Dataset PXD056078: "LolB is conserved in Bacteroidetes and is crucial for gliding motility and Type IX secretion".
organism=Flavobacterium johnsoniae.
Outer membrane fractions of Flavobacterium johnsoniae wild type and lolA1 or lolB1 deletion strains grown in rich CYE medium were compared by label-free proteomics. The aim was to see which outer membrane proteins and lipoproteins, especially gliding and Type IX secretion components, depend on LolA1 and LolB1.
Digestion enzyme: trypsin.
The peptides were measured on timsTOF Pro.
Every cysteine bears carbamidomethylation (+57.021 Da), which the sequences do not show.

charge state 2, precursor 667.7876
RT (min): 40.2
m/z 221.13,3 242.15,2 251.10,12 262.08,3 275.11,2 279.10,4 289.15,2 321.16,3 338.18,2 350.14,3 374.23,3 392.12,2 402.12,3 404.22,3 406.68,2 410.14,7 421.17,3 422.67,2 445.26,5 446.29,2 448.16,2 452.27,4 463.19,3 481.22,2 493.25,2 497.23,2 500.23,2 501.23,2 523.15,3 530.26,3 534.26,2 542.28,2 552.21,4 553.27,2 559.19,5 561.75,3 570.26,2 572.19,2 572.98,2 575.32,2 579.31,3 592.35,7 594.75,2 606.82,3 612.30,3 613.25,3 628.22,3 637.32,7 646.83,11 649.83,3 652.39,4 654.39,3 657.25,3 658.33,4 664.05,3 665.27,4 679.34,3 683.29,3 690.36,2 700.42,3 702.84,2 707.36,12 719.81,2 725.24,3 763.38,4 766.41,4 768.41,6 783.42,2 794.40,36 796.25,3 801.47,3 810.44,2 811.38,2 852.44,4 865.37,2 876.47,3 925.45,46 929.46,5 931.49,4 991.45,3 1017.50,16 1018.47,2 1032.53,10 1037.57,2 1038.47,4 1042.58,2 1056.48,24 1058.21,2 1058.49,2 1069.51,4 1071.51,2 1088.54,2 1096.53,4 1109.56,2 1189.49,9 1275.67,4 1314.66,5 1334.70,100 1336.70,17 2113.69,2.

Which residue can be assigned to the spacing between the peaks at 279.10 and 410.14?
The match is methionine (M): gap 131.04, residue mass 131.04.

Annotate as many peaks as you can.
[(251.10, "a2"), (279.10, "b2"), (350.14, "internal SDF"), (392.12, "b3-H2O"), (410.14, "b3"), (421.17, "internal SDFA"), (575.32, "y5-NH3"), (592.35, "y5"), (628.22, "b5"), (690.36, "y6-NH3"), (707.36, "y6"), (794.40, "y7"), (925.45, "y8"), (1038.47, "y9-H2O"), (1056.48, "y9")]

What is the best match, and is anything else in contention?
{"DYMMSDFALNK": "99%"}

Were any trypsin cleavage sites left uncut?
No.

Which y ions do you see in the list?
y5, y6, y7, y8 and y9.